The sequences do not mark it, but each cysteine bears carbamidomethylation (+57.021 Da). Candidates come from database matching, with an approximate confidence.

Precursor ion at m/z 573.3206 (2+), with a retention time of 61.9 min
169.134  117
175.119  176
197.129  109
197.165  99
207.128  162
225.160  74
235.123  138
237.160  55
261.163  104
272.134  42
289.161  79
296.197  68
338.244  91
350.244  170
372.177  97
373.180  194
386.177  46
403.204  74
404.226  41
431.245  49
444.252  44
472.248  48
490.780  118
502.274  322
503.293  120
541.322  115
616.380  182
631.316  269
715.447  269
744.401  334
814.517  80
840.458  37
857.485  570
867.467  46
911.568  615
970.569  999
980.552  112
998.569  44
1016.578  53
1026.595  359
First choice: [+28.0313]-M[+15.9949]ILLEVNNR
How sure: probable, 90%
Other candidates: -
Modified residues: dimethylation on the N-terminus and oxidation on M1
Elemental formula: C49H88N14O15S
Protein's organism: Mus musculus
Assignments: 175.119 is y1; 403.204 is y3; 502.274 is y4; 631.316 is y5; 744.401 is y6; 970.569 is y8; 289.161 is b2; 857.485 is b7; 272.134 is y2-NH3; 386.177 is y3-NH3; 225.160 is b2-CH4SO; 338.244 is b3-CH4SO; 840.458 is b7-NH3; 261.163 is a2; 541.322 is precursor-CH4SO^2

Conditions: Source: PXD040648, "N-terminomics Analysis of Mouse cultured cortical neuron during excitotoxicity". The sample under study is from Mus musculus. The sample: strain: C57BL/6; material: primary cortical neurons (embryonic, 7 days in vitro); medium: neurobasal medium with B27; extract: N-terminal peptide enrichment (TAILS); fraction: fraction 1. Digestion protease: trypsin. Measured on LTQ Orbitrap (HCD).